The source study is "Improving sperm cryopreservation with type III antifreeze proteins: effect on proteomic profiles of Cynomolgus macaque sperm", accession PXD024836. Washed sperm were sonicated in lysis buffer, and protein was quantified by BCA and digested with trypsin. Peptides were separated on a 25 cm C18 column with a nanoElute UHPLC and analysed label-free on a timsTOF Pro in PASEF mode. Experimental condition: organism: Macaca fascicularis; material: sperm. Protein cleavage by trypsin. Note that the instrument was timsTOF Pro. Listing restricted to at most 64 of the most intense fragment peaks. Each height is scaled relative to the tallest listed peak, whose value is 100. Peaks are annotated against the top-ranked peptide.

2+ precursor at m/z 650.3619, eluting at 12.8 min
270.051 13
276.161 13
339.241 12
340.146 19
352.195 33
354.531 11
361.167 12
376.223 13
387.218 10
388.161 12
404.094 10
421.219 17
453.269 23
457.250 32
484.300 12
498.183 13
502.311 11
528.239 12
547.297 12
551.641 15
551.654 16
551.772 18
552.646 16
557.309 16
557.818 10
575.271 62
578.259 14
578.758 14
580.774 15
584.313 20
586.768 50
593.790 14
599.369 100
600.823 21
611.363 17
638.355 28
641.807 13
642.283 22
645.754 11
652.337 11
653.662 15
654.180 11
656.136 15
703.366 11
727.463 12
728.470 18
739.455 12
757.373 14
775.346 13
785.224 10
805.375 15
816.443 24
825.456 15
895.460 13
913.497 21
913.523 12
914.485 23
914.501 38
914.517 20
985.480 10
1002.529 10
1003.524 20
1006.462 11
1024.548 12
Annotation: [(276.161, "y2"), (387.218, "b4"), (457.250, "y8(2+)"), (557.309, "y10(2+)"), (575.271, "y5"), (600.823, "y11(2+)"), (703.366, "y6"), (816.443, "y7"), (913.497, "y8"), (1024.548, "b10")]
Assignment: VSSLPLKPSDTR
Reliability: 0.99
Formula: C56H98N16O19
Theoretical neutral mass: 1298.7194 Da
Precursor mass error: -7.8 ppm
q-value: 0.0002
Observed mass: 1298.709 Da
Stretches of unproven order: S3-L4, P8-D10, T11-R12